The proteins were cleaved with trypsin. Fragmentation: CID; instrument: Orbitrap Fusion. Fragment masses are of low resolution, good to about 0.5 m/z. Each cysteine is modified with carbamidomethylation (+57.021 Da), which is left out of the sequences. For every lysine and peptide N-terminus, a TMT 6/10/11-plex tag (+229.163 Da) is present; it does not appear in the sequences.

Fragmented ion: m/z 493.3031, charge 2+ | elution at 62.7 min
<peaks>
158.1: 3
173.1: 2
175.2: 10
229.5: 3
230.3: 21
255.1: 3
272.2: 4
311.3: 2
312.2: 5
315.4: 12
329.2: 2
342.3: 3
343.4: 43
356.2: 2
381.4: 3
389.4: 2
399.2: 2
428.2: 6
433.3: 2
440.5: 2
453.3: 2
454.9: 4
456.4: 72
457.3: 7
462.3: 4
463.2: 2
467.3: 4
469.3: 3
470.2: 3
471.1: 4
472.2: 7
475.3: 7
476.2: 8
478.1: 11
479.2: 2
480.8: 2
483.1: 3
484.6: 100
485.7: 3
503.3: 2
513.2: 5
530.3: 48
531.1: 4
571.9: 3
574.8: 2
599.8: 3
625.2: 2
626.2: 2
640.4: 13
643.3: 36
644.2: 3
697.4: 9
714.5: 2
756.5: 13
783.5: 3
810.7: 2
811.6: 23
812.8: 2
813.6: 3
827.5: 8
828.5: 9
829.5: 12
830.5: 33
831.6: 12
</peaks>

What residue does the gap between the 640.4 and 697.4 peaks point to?
The two peaks differ by 57.0; this matches glycine (G), residue mass 57.0.

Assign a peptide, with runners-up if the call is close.
LLPSGNR
How sure: 99%

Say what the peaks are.
175.2 = y1, 433.3 = y4, 530.3 = y5, 643.3 = y6, 343.4 = b1, 456.4 = b2, 640.4 = b4, 697.4 = b5, 811.6 = b6, 158.1 = y1-NH3, 272.2 = y2-NH3, 329.2 = y3-NH3, 315.4 = a1, 484.6 = parent-H2O^2+, 457.3 = b2 M+1, 531.1 = y5 M+1, 644.2 = y6 M+1

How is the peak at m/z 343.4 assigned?
For m/z 343.4, the assignment is b1: the first residue (L), charge 1+.